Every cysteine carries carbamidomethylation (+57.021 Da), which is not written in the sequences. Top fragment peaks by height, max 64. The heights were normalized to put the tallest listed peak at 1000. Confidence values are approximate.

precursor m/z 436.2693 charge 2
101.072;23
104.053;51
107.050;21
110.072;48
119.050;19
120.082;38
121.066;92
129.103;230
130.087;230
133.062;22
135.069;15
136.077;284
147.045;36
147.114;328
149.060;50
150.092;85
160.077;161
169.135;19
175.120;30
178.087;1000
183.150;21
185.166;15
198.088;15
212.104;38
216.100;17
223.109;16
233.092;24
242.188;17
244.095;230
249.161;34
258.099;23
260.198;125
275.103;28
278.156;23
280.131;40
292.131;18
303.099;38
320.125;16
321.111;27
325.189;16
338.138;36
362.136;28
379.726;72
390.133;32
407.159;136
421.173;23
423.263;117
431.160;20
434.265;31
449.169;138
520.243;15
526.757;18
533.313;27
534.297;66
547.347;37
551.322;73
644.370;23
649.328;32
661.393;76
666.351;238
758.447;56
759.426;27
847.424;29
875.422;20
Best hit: LPNISTVK
Assignment confidence: very strong
Modifications: none | Theoretical neutral mass: 870.5175 Da | Mass error: +7.5 ppm | Share of listed intensity explained: 23% | Bonds covered: 5 of 7 | Organism: Bombyx mori | Residues the ladder does not order: S5-V7
Fragment annotation: 129.103 (y1-H2O), 130.087 (y1-NH3), 147.114 (y1), 183.150 (a2), 325.189 (b3), 379.726 (y7^2+), 434.265 (y4), 547.347 (y5), 644.370 (y6-NH3), 661.393 (y6), 758.447 (y7)

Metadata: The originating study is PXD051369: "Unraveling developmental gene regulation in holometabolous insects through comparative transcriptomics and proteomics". This sample is of Bombyx mori origin. Recorded for this sample: material: whole animal; time: egg, freshly laid (white); stage: egg. The protease used was trypsin. For these measurements the instrument was Orbitrap Exploris 480 and fragmentation was done by HCD.